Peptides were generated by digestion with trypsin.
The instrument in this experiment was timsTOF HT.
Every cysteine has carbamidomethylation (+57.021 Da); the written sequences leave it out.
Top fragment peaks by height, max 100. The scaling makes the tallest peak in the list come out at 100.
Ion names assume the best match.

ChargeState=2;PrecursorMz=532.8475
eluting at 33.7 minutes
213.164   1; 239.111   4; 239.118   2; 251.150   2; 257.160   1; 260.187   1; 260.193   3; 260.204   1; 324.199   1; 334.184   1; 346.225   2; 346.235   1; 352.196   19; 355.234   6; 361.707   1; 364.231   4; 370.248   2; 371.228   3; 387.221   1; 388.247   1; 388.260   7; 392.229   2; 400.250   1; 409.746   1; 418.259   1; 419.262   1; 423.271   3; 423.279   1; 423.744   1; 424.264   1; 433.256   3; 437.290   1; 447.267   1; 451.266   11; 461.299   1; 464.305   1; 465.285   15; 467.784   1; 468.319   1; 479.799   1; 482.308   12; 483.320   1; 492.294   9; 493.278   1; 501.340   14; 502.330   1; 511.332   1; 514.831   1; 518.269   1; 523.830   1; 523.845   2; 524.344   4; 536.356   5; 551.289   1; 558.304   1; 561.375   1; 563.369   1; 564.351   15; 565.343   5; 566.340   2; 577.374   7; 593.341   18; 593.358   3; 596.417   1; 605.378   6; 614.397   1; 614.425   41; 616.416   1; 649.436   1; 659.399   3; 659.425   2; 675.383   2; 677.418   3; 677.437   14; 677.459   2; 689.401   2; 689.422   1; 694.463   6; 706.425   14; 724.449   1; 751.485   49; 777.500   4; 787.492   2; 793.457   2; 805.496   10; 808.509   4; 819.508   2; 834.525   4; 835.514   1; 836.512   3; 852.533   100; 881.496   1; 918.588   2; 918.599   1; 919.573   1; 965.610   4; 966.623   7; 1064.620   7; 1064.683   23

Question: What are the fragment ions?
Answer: y2 260.193, y3 388.260, y4 501.340, y5 614.425, y6 751.485, y7 852.533, y8 965.610, y8^2+ 483.320, b4 451.266, b5 564.351, b6 677.437, b7 805.496, b8 918.588, y3-18 370.248, y3-17 371.228, y7-18 834.525, y7-17 835.514, y7-17^2+ 418.259, b4-18 433.256, b6-18 659.425, b7-18 787.492, a4 423.271, a5 536.356, a7 777.500, p-18^2+ 523.845, p 1064.683, HL internal 251.150, ITH internal 352.196, LLQ internal 355.234, ITHL internal 465.285, LLQI internal 468.319, HLLQ internal 492.294

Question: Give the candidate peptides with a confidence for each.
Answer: VITHLLQIK
Certainty: 99%

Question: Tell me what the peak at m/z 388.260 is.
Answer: It is y3 at m/z 388.260: the last 3 residues (QIK), charge 1+.